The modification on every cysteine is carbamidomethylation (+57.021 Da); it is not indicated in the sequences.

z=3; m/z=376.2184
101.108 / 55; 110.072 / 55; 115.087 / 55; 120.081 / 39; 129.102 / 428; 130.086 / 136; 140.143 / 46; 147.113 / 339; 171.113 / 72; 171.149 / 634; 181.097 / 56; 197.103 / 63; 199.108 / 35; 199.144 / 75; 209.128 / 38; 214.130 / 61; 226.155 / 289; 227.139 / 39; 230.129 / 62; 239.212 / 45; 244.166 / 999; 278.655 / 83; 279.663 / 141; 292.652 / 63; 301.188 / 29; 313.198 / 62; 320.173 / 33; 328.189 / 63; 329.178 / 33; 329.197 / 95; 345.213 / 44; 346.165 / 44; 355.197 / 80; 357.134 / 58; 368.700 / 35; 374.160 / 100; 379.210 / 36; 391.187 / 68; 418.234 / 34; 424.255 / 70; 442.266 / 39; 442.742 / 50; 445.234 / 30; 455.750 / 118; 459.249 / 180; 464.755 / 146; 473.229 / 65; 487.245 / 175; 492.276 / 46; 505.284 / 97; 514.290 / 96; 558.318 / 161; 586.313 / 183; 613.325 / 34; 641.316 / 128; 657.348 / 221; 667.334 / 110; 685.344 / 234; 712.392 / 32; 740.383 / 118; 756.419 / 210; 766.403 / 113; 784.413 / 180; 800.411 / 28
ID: VVGRCLPTPK
Probability: 99%
Chemical formula: C49H87N15O13S; Monoisotopic mass: 1125.6328 Da; Matched intensity: 54%; Bonds covered: 6 of 9; Protein: Large ribosomal subunit protein eL20 (Rpl18a, P62717); Residues: 12-21; Precursor neutral mass: 1125.633 Da
Peaks accounted for: 244.166 [y2], 171.149 [a2], 129.102 [y1-H2O], 147.113 [y1], 226.155 [y2-H2O], 487.245 [internal GRCL], 464.755 [y8++], 130.086 [y1-NH3], 455.750 [y8-H2O++], 374.160 [internal GRC], 505.284 [y9-H2O++], 514.290 [y9++], 199.144 [b2], 424.255 [y4-H2O], 473.229 [internal VGRC], 328.189 [y3-NH3], 313.198 [internal VGR], 101.108 [immonium K], 345.213 [y3], 442.266 [y4], 227.139 [y2-NH3]

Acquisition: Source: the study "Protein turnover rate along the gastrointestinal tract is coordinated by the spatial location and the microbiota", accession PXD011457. Taxonomy: Mus musculus. Sample conditions: fraction: SAX fraction pH 11. Cleavage enzyme: trypsin. MS/MS fragmentation: HCD.